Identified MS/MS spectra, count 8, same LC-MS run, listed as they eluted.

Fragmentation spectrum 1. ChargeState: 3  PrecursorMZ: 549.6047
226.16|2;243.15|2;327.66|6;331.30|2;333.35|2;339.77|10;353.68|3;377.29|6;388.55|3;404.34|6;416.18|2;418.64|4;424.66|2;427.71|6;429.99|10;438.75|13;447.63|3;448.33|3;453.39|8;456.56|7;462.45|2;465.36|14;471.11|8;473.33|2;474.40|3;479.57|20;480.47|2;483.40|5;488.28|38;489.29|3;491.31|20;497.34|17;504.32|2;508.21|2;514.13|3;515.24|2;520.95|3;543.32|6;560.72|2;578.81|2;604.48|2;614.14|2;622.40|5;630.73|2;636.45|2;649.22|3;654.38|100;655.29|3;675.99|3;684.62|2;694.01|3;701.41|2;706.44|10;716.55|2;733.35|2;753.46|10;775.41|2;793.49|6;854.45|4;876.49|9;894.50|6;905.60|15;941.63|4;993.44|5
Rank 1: NKANDYSTVYSASVK [0.99]
PTMs: none
Error: -1.5 ppm
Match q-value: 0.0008
Residues whose order the peaks leave open: N1-K2, A3-D5, V14-K15
Marked peaks:
  333.35 y3
  404.34 y4
  491.31 y5
  654.38 y6
  753.46 y7
  377.29 y7^2+
  854.45 y8
  941.63 y9
  243.15 b2
  543.32 b5
  706.44 b6
  793.49 b7
  894.50 b8
  993.44 b9
  497.34 b9^2+
  578.81 b10^2+
  622.40 b11^2+
  701.41 b13^2+
  473.33 y5-H2O
  636.45 y6-H2O
  226.16 b2-NH3
  775.41 b7-H2O
  876.49 b8-H2O
  438.75 b8-H2O^2+
  488.28 b9-H2O^2+
  655.29 y6 isotope

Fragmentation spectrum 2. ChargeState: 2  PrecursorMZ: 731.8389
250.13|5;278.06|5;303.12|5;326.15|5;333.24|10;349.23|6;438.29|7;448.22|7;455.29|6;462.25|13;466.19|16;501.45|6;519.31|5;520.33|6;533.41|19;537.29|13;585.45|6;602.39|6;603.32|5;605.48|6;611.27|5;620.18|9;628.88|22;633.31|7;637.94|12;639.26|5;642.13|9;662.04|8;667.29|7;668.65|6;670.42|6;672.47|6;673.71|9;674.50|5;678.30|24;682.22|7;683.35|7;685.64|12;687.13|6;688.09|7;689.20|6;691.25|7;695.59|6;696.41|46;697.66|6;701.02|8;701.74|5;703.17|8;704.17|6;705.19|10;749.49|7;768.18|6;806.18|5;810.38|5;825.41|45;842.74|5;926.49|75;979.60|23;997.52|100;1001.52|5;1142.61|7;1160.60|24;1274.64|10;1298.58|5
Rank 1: STNYATEYAESVK [0.99]
PTMs: none
Error: +0.6 ppm
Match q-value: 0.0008
Source protein: Ig-like domain-containing protein (ENSRNOG00000071091, A0A8I6GLJ8)
Location: 55-67
Residues whose order the peaks leave open: S1-T2, S11-K13
Marked peaks:
  333.24 y3
  462.25 y4
  533.41 y5
  696.41 y6
  825.41 y7
  926.49 y8
  997.52 y9
  1160.60 y10
  1274.64 y11
  637.94 y11^2+
  303.12 b3
  466.19 b4
  537.29 b5
  1001.52 b9
  678.30 y6-H2O
  979.60 y9-H2O
  1142.61 y10-H2O
  628.88 y11-H2O^2+
  448.22 b4-H2O
  519.31 b5-H2O
  520.33 b5-NH3
  620.18 b6-H2O
  749.49 b7-H2O
  1298.58 b12-H2O
  438.29 a4

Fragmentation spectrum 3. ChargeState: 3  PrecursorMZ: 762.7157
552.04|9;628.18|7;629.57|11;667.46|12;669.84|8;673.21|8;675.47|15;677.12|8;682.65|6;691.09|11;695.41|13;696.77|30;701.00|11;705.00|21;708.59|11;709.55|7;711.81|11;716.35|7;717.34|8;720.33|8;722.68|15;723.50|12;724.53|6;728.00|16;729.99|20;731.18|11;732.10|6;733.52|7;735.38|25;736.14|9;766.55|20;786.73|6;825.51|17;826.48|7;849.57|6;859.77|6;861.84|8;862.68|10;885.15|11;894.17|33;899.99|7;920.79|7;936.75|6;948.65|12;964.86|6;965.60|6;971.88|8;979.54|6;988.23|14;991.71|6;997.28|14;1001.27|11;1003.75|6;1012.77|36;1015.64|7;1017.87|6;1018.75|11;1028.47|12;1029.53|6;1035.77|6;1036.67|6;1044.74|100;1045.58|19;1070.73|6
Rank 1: VVSTLHIQHQDWM[Oxidation]SGKEFK [0.95]
PTMs: oxidation on M13
Error: -0.4 ppm
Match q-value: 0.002
Residues whose order the peaks leave open: T4-L5, I7-Q8, Q10-D11, W12-M13, S14-E17
Marked peaks:
  695.41 y6
  1028.47 y8
  705.00 y11^2+
  825.51 y13^2+
  894.17 y14^2+
  1001.27 y16^2+
  1044.74 y17^2+
  1015.64 b9
  997.28 b17^2+
  1070.73 b18^2+
  1029.53 y8 isotope

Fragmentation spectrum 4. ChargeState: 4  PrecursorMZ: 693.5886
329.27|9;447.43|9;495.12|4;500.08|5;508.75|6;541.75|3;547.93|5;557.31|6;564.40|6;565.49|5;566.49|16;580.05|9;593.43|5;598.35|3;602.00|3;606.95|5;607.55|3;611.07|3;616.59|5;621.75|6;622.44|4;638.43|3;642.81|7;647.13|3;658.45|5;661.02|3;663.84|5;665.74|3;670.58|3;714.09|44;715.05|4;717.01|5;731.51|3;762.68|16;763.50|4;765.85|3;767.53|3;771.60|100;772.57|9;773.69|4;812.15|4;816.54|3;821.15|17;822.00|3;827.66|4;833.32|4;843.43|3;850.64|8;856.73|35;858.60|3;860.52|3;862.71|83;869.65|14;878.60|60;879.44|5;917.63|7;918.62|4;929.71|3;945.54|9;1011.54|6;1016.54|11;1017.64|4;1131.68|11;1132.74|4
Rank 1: SVSWKLDTVDVDSPDLTSTC[Carbamidomethyl]HVPGR [0.99]
PTMs: carbamidomethylation on C20
Error: +0.8 ppm
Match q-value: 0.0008
Source protein: E3 ubiquitin-protein ligase TRIM21 (Trim21, D4ACF2)
Location: 267-291
Residues whose order the peaks leave open: S1-V2, S3-D7, P14-V22, P23-R25
Marked peaks:
  329.27 y3
  670.58 y12^2+
  447.43 y12^3+
  714.09 y13^2+
  771.60 y14^2+
  821.15 y15^2+
  878.60 y16^2+
  862.71 y23^3+
  816.54 b7
  917.63 b8
  1016.54 b9
  1131.68 b10
  566.49 b10^2+
  717.01 b13^2+
  762.68 y14-H2O^2+
  869.65 y16-H2O^2+
  856.73 y23-H2O^3+
  918.62 b8 isotope
  1017.64 b9 isotope
  1132.74 b10 isotope

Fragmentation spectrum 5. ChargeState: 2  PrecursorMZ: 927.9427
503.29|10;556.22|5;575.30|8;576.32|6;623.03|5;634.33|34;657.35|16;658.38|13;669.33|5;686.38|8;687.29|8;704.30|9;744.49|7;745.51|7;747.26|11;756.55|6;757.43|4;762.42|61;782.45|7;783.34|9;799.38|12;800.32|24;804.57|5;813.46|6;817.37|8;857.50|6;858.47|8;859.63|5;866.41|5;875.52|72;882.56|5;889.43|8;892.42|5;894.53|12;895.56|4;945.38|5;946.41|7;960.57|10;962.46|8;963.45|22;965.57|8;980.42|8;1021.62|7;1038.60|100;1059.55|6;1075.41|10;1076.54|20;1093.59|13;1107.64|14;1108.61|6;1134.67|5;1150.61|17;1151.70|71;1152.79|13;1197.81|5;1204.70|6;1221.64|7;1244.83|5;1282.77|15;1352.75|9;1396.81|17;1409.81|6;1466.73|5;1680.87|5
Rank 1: DNTQNMLYLQMNTLR [0.99]
PTMs: none
Error: -3.0 ppm
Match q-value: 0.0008
Residues whose order the peaks leave open: D1-N2, T3-Q4, T13-L14
Marked peaks:
  503.29 y4
  634.33 y5
  762.42 y6
  875.52 y7
  1038.60 y8
  1151.70 y9
  1282.77 y10
  1396.81 y11
  813.46 y13^2+
  704.30 b6
  817.37 b7
  980.42 b8
  1093.59 b9
  1221.64 b10
  1352.75 b11
  1466.73 b12
  1680.87 b14
  744.49 y6-H2O
  857.50 y7-H2O
  858.47 y7-NH3
  1021.62 y8-NH3
  1134.67 y9-NH3
  556.22 b5-NH3
  686.38 b6-H2O
  687.29 b6-NH3
  799.38 b7-H2O
  800.32 b7-NH3
  962.46 b8-H2O
  963.45 b8-NH3
  1076.54 b9-NH3
  1204.70 b10-NH3
  859.63 y7-NH3 isotope
  1152.79 y9 isotope

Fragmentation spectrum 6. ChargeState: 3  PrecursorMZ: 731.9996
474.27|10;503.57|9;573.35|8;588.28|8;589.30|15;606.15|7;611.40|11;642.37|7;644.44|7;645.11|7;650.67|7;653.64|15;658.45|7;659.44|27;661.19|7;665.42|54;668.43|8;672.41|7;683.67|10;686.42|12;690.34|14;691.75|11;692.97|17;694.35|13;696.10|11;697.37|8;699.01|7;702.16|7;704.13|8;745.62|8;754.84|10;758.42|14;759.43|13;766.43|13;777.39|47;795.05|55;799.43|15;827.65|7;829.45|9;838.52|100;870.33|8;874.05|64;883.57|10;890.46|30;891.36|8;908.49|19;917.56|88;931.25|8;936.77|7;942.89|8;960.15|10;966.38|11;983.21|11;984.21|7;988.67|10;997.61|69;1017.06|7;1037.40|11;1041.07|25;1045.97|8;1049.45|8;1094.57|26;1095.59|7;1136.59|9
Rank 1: LSC[Carbamidomethyl]SASGFTFSSYGMHWIR [0.99]
PTMs: carbamidomethylation on C3
Error: -0.1 ppm
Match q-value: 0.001
Residues whose order the peaks leave open: S12-Y13, G14-M15, W17-R19
Marked peaks:
  474.27 y3
  611.40 y4
  799.43 y6
  1049.45 y8
  1136.59 y9
  642.37 y10^2+
  692.97 y11^2+
  766.43 y12^2+
  795.05 y13^2+
  838.52 y14^2+
  874.05 y15^2+
  917.56 y16^2+
  997.61 y17^2+
  665.42 y17^3+
  1041.07 y18^2+
  573.35 b11^2+
  588.28 b6-H2O

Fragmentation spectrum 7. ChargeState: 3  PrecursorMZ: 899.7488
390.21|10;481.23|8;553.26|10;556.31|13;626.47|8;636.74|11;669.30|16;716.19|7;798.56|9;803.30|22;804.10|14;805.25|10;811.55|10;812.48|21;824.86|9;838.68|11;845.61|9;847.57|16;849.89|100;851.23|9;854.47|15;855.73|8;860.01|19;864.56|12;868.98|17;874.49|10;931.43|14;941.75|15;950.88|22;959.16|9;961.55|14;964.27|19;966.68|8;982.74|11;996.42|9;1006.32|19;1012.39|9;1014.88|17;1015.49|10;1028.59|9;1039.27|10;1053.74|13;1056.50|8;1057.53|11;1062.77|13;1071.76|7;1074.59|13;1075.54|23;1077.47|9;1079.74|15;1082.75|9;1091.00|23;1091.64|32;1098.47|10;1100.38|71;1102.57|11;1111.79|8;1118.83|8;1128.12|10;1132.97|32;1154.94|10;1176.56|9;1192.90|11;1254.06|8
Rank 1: [Gln->pyro-Glu]-QTTGQGLEYIGYINTGSGGTYYNEK [0.99]
PTMs: cyclisation to pyroglutamate on the N-terminus
Error: +0.1 ppm
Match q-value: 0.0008
Residues whose order the peaks leave open: Q1-T3, G4-Q5, G11-N14, G16-S17, G19-Y21, N23-K25
Marked peaks:
  390.21 y3
  553.26 y4
  874.49 y7
  931.43 y8
  1075.54 y10
  1176.56 y11
  868.98 y16^2+
  1071.76 y19^2+
  1100.38 y20^2+
  1192.90 y22^2+
  556.31 b6
  669.30 b7
  798.56 b8
  961.55 b9
  1074.59 b10
  1056.50 b10-H2O
  481.23 b5-H2O or b9^2+
  1057.53 y10-H2O or b10-NH3

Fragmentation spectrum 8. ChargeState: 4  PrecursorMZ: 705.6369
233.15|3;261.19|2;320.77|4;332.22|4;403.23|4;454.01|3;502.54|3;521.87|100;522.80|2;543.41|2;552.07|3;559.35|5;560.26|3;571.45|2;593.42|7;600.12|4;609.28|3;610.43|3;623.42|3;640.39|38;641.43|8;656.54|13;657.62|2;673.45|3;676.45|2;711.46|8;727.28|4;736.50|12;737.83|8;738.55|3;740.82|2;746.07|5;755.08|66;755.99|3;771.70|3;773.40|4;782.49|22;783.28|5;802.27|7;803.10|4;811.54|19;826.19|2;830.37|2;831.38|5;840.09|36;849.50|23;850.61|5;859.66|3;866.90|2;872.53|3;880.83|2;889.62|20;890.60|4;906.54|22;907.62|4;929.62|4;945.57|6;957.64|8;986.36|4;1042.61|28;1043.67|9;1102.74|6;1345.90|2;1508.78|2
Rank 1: VPLPSEILGPVDQYLGVPYAAPPIGEK [0.99]
PTMs: none
Error: +1.0 ppm
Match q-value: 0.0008
Residues whose order the peaks leave open: V1-I7, P10-V11, D12-Q13, P23-K27
Marked peaks:
  543.41 y5
  640.39 y6
  320.77 y6^2+
  711.46 y7
  782.49 y8
  945.57 y9
  1042.61 y10
  521.87 y10^2+
  571.45 y11^2+
  656.54 y13^2+
  737.83 y14^2+
  859.66 y16^2+
  957.64 y18^2+
  736.50 b7
  849.50 b8
  906.54 b9
  1102.74 b11
  1345.90 b13
  673.45 b13^2+
  1508.78 b14
  755.08 b14^2+
  811.54 b15^2+
  840.09 b16^2+
  889.62 b17^2+
  746.07 b14-H2O^2+
  641.43 y6 isotope
  850.61 b8 isotope
  907.62 b9 isotope
  1043.67 y10 isotope

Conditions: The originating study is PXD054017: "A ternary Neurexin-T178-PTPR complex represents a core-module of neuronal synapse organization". Species listed for the study: Mus musculus and Rattus norvegicus. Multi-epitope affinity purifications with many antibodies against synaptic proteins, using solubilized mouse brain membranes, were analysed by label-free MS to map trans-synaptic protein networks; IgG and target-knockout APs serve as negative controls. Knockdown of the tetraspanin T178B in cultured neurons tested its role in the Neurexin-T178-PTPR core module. Experimental condition: material: brain membrane fraction; treatment: affinity purification with anti-NLGN3; method: Orbitrap Elite, CID top10. Enzyme used for proteolysis: trypsin. MS2 fragmentation method: CID. Expect fragment mass errors of up to 0.5 m/z.